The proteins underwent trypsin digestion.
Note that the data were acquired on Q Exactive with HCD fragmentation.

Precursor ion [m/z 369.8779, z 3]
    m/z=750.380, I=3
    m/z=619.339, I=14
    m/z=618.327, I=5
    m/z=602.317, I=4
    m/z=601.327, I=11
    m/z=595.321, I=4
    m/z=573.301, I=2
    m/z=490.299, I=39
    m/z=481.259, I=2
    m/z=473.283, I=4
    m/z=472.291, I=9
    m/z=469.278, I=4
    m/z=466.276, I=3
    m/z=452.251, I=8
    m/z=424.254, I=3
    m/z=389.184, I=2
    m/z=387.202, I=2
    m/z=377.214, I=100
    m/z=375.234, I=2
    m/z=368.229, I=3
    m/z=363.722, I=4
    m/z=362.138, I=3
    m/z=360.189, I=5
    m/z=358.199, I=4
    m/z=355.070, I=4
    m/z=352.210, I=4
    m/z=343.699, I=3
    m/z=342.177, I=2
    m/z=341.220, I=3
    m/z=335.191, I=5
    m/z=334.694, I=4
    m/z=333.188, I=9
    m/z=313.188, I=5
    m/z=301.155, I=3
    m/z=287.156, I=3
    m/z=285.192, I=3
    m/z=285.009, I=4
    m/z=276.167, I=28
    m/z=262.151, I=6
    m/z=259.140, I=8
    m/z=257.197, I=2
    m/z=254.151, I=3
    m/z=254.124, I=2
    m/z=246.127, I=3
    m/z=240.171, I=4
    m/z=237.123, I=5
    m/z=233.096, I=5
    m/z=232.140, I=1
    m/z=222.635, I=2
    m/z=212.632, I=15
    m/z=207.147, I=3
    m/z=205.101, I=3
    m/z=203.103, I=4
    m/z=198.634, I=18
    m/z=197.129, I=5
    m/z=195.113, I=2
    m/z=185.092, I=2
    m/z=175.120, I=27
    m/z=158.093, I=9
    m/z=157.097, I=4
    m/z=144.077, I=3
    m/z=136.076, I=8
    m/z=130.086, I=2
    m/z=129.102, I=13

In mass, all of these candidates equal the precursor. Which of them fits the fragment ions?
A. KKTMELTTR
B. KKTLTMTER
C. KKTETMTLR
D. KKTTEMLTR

KKTMELTTR, listed as A. Matched b and y ions by option: 9 for A, 5 for B, 5 for C and 6 for D.

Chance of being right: 99%
Interpreted peaks: 129.102 (b2^2), 158.093 (y1-NH3), 175.120 (y1), 185.092 (int. TT-H2O), 203.103 (int. TT), 205.101 (int. TM-CO), 233.096 (int. TM), 240.171 (b2-NH3), 257.197 (b2), 259.140 (y2-NH3), 276.167 (y2), 301.155 (b5-NH3^2), 341.220 (b3-NH3), 360.189 (y3-NH3), 362.138 (int. TME), 377.214 (y3), 472.291 (y4-H2O), 481.259 (y8-H2O^2), 490.299 (y4), 601.327 (y5-H2O), 602.317 (y5-NH3), 618.327 (b5), 619.339 (y5), 750.380 (y6)